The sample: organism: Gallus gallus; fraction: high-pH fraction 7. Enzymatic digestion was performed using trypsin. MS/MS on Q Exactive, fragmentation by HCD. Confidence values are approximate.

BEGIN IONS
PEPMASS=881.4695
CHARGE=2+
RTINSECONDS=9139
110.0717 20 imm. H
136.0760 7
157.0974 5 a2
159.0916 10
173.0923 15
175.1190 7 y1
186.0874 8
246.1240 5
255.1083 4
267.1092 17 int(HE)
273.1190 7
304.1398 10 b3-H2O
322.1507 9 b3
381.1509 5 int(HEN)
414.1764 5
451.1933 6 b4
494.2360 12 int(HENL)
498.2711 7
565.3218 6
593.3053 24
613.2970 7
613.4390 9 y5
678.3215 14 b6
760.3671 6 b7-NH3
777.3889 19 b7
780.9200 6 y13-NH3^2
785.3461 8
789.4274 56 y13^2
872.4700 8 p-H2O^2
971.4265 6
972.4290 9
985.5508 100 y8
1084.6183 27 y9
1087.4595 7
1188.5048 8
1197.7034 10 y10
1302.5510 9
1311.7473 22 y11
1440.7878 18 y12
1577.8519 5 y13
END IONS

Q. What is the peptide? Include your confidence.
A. SPHENLVPC(+57.02)DVLLLR - 99%

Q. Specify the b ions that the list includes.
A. b3, b4, b6 and b7.

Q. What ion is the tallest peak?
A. That peak, m/z 985.5508, is y8: the last 8 residues (PCDVLLLR), charge 1+.